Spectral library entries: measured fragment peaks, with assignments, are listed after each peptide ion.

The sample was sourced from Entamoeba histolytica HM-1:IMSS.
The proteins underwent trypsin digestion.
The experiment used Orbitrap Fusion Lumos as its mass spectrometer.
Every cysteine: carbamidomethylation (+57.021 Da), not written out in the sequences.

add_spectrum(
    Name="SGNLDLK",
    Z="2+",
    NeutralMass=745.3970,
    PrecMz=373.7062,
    mz_values=[84.044, 84.081, 86.096, 87.055, 91.057, 93.054, 101.071, 102.055, 110.071, 116.070, 117.066, 120.081, 129.102, 130.086, 136.076, 143.082, 145.061, 145.097, 147.113, 158.093, 161.092, 172.072, 173.092, 175.119, 183.113, 187.144, 189.087, 200.139, 221.145, 228.134, 229.118, 240.134, 242.186, 244.213, 258.145, 259.104, 260.197, 276.156, 284.652, 285.010, 286.009, 287.006, 300.203, 334.190, 343.161, 355.070, 357.067, 357.214, 364.737, 383.155, 389.237, 392.196, 400.181, 461.272, 470.188, 488.308, 559.344, 574.354, 585.324, 602.350, 642.344, 645.389, 659.372, 670.340],
    intensity_values=[112, 512, 1000, 503, 399, 74, 68, 66, 71, 182, 698, 57, 720, 381, 144, 116, 805, 212, 916, 80, 138, 137, 79, 184, 56, 74, 79, 154, 74, 263, 53, 98, 93, 277, 62, 192, 952, 58, 120, 352, 166, 396, 71, 77, 174, 733, 503, 71, 90, 133, 96, 66, 98, 56, 88, 315, 188, 135, 135, 440, 257, 66, 622, 58],
    assignment=["", "immonium K-NH3", "immonium L/I", "immonium N", "", "", "", "", "", "", "a2", "", "y1-H2O", "y1-NH3", "", "", "b2", "", "y1", "", "", "internal-GN", "", "", "", "", "", "internal-NL-CO", "", "internal-NL", "internal-LD", "", "y2-H2O", "", "", "b3", "y2", "", "", "", "", "", "", "", "internal-NLD", "", "", "y3-H2O", "", "", "", "", "internal-GNLD", "", "b5-NH3", "y4", "", "", "y5-NH3", "y5", "y6-NH3", "", "y6", ""]
)
How sure: very high

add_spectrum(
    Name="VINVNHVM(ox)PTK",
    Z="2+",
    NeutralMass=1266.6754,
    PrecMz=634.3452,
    mz_values=[136.076, 147.113, 171.113, 175.119, 183.113, 185.165, 186.124, 191.118, 199.108, 200.140, 213.160, 214.119, 219.113, 226.118, 228.135, 244.093, 244.129, 244.213, 261.156, 272.124, 274.119, 276.134, 297.156, 300.203, 302.114, 303.097, 315.166, 320.124, 327.202, 338.183, 345.213, 347.171, 359.119, 391.164, 428.251, 435.151, 458.203, 473.250, 484.218, 492.250, 496.271, 501.246, 528.270, 535.256, 563.246, 564.291, 570.252, 584.811, 585.780, 602.346, 677.373, 711.326, 728.377, 776.443, 778.420, 803.403, 842.416, 910.407, 923.474, 932.444, 941.483, 991.531, 1055.532, 1069.504],
    intensity_values=[99, 344, 102, 99, 110, 1000, 148, 112, 125, 597, 389, 111, 134, 118, 114, 124, 103, 127, 191, 124, 421, 639, 211, 109, 779, 133, 979, 174, 435, 126, 475, 149, 360, 118, 143, 111, 270, 372, 141, 179, 260, 386, 326, 297, 209, 158, 220, 230, 128, 222, 217, 172, 103, 101, 164, 231, 262, 136, 156, 247, 163, 372, 417, 105],
    assignment=["", "y1", "", "", "", "a2", "", "", "", "", "b2", "", "", "", "", "", "", "", "", "", "", "", "", "", "", "", "", "", "b3", "", "y3", "", "", "", "y4-CH4SO", "", "", "", "", "y4", "y9-CH4SO 2+", "", "y9 2+", "", "", "", "", "y10 2+", "", "prec-CH4SO 2+", "b6", "", "y6", "b7", "y7-CH4SO", "", "y7", "", "b8", "", "y8", "y9-CH4SO", "y9", ""]
)
How sure: very high